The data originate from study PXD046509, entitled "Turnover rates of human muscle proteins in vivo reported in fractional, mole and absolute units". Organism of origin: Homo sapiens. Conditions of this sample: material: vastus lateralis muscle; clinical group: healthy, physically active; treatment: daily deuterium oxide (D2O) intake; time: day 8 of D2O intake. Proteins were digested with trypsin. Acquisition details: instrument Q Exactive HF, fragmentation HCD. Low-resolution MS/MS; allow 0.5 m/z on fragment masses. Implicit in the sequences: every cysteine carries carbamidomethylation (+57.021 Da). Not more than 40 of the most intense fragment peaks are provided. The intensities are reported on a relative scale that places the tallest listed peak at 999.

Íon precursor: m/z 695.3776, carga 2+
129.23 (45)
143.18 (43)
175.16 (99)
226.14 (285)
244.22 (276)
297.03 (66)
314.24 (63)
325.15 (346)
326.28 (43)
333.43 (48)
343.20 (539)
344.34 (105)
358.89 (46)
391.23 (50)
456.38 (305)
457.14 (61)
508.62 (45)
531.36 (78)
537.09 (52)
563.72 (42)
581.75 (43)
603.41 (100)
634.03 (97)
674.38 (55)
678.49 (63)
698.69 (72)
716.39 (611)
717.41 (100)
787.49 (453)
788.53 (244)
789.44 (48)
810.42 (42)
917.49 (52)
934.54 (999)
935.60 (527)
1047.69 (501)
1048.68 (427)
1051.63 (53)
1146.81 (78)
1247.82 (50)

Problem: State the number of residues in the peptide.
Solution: It has 12 residues.

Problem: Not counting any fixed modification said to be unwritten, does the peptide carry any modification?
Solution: Yes. Modification(s): carbamylation on the N-terminus.

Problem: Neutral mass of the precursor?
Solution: Neutral mass: 1388.741 Da; formula: (m/z − 1.00728) × 2.

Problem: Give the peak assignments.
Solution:
b1	143.18
y1	175.16
b2-H2O	226.14
b2	244.22
b3-H2O	325.15
b3	343.20
y6++	358.89
b4	456.38
y4	531.36
b5	603.41
b6	674.38
y6	716.39
y6 M+1	717.41
y7	787.49
y7 M+1	788.53
y8-NH3	917.49
y8	934.54
y8 M+1	935.60
y9	1047.69
y10	1146.81
y11	1247.82

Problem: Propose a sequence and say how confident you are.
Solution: [Carbamyl]-VTVLFAGQNIER
Confidence: strong, 85%
Competing matches: anything else (very weak, 15%)

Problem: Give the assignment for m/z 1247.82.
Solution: m/z 1247.82 is assigned as y11, that is, the last 11 residues (TVLFAGQNIER), charge 1+.